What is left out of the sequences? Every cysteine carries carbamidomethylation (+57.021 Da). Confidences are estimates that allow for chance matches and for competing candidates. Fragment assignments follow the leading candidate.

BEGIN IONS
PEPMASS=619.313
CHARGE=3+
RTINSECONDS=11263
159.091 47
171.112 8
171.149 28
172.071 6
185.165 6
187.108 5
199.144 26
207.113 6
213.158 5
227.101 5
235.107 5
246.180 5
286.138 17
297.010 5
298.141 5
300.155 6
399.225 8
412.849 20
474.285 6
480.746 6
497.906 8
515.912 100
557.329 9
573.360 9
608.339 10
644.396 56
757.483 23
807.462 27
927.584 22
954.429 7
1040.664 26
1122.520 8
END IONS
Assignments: 246.180 = y2; 474.285 = y4; 573.360 = y5; 644.396 = y6; 807.462 = y7; 172.071 = b2; 286.138 = internal-AVD; 399.225 = internal-AVDL; 159.091 = Imm-W
Proposed sequence: NGTSFLNEWYAVDLVK (probable)
PTMs: none | Elemental formula: C86H126N20O26 | Cleavages seen: 6 of 15 | Protein: Succinate dehydrogenase flavoprotein subunit (sdhA, Q9I3D5) | Measured neutral mass: 1854.917 Da | Order taken from the database: N1-G2, T3-W9, D13-L14, V15-K16

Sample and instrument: The sample derives from Pseudomonas aeruginosa PAO1. Experimental condition: material: cells; medium: M9 minimal medium; time: 16 h (mid-log phase). The proteins had been digested by trypsin. Measured on Q Exactive.